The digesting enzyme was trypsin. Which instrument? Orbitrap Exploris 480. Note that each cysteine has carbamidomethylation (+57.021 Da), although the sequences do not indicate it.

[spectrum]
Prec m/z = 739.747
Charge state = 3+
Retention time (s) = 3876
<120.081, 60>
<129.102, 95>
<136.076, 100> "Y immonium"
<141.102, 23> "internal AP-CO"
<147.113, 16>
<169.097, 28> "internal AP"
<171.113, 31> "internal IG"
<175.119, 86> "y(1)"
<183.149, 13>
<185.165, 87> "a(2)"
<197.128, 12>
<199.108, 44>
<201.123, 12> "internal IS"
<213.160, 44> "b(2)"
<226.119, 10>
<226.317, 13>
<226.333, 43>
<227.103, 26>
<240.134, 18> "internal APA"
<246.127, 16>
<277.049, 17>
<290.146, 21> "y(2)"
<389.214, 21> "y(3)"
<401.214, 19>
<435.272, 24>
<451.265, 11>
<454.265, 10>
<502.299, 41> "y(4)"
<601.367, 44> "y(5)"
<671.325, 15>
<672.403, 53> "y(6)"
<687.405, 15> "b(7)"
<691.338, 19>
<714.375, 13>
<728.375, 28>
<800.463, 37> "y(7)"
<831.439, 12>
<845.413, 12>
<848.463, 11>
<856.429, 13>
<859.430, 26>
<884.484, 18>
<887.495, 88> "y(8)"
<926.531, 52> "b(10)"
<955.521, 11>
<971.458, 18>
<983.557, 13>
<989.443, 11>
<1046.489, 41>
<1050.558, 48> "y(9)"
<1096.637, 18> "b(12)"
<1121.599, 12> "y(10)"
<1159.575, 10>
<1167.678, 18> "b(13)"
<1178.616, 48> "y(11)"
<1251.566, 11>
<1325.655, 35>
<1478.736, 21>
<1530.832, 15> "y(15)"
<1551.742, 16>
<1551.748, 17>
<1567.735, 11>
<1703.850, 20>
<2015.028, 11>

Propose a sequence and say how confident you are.
VISTSKAPAAIGAYSQAVLVDR
Reliability: secure, 99%

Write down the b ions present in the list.
b2, b7, b10, b12 and b13.

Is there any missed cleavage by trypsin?
Uncut after K6; total 1.